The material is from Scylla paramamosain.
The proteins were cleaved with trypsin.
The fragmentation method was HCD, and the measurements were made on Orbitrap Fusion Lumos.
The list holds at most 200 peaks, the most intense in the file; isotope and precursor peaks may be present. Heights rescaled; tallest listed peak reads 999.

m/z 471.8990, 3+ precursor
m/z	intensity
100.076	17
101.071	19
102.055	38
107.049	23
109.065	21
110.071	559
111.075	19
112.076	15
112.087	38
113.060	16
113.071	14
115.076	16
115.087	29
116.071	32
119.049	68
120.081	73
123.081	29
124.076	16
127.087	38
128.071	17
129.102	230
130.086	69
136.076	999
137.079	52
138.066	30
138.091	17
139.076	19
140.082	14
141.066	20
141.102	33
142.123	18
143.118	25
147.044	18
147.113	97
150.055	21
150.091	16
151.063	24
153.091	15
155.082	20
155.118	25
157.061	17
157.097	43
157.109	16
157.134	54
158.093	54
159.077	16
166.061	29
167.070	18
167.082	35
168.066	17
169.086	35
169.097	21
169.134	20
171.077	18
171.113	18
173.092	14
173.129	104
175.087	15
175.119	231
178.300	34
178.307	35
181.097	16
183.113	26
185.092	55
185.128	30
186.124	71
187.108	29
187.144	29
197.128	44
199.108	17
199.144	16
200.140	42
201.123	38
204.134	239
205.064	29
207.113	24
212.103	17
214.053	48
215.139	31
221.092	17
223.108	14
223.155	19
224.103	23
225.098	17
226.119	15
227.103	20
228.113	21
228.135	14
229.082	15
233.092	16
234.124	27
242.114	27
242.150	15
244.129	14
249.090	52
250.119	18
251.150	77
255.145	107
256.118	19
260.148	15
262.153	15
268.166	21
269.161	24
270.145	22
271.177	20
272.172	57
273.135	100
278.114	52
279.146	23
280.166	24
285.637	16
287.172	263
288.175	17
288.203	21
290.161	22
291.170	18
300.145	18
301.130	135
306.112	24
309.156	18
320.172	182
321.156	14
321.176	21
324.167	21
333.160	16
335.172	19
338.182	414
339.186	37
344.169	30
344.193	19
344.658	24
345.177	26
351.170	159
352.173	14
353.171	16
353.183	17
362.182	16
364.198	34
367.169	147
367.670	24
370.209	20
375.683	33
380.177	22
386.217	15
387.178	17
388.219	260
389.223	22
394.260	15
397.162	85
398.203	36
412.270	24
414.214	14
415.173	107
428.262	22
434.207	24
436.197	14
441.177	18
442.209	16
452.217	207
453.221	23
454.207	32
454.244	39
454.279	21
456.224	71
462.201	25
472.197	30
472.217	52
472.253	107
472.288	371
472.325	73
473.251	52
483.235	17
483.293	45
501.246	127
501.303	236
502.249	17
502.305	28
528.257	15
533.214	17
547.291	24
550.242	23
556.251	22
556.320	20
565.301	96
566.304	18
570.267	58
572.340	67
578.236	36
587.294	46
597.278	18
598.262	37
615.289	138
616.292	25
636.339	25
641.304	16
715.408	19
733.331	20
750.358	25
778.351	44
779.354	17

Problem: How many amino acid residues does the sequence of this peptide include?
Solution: 12 amino acid residues.

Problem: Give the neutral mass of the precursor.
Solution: 1412.675 Da, i.e. (m/z − 1.00728) × 3.

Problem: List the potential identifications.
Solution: SLHYNYALTM[+15.9949]GK, 0.99

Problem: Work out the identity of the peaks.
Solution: 136.076 [Imm-Y], 110.071 [Imm-H], 338.182 [b3], 287.172 [y3-CH4SO], 388.219 [y4-CH4SO], 204.134 [y2], 501.303 [y5-CH4SO], 129.102 [y1-H2O], 452.217 [y4], 320.172 [b3-H2O], 351.170 [y3], 615.289 [b5], 301.130 [internal HY], 501.246 [b4], 415.173 [internal HYN], 173.129 [a2], 273.135 [internal HY-CO], 147.113 [y1], 565.301 [y5], 251.150 [internal LH], 186.124 [y2-H2O], 130.086 [y1-NH3], 572.340 [y6-CH4SO], 157.134 [internal AL-CO], 278.114 [internal YN], 137.079 [Imm-Y+i], 249.090 [internal TM[+15.9949]], 473.251 [a4], 587.294 [a5], 778.351 [b6], 197.128 [internal LT-H2O], 201.123 [b2], 598.262 [b5-NH3], 339.186 [b3+i], 578.236 [internal HYNY], 215.139 [internal LT], 185.128 [internal AL], 187.144 [internal LT-CO], 205.064 [internal M[+15.9949]G], 187.108 [y2-NH3], 502.305 [y5-CH4SO+i], 183.113 [b2-H2O], 750.358 [a6], 616.292 [b5+i], 636.339 [y6], 434.207 [y4-H2O], 547.291 [y5-H2O], 306.112 [internal TM[+15.9949]G], 453.221 [y4+i], 389.223 [y4-CH4SO+i], 321.176 [b3-H2O+i], 223.155 [internal LH-CO], 111.075 [Imm-H+i], 441.177 [internal YNY], 597.278 [b5-H2O], 250.119 [internal YN-CO], 566.304 [y5+i], 288.175 [y3-CH4SO+i], 483.235 [b4-H2O], 779.354 [b6+i], 502.249 [b4+i], 333.160 [y3-H2O], 528.257 [internal LHYN], 414.214 [internal LHY], 352.173 [y3+i]